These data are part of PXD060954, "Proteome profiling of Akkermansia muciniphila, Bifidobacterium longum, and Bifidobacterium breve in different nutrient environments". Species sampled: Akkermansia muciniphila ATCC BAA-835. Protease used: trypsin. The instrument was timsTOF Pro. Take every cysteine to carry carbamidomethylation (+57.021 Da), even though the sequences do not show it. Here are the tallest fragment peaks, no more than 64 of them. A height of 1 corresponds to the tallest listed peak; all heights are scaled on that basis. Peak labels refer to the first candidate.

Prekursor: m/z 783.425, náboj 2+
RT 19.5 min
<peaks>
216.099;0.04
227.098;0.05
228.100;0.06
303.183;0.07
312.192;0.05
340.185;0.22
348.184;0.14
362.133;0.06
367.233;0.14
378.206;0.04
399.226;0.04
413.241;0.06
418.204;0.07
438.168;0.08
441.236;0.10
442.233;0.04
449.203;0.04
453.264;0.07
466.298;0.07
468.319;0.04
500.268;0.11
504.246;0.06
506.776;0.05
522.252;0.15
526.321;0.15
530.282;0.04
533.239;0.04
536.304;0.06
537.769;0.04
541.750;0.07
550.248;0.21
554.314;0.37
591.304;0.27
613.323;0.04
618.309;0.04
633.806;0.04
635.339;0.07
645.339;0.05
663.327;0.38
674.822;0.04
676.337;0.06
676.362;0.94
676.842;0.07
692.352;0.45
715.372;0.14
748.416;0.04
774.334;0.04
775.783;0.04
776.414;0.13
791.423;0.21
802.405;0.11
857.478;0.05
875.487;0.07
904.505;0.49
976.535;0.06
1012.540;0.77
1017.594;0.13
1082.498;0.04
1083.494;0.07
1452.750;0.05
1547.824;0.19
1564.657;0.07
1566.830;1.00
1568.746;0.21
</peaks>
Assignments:
348.18	y4
362.13	b3-17
591.30	y7
692.35	y8
791.42	y9
857.48	b8-17
904.51	y10
1017.59	y11
First choice: YTNGLILVTGSVGSGK
Probability correct: 0.90
Modifications: none; Monoisotopic mass: 1564.8461 Da; Share of listed intensity explained: 19%; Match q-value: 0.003; Neutral mass: 1564.835 Da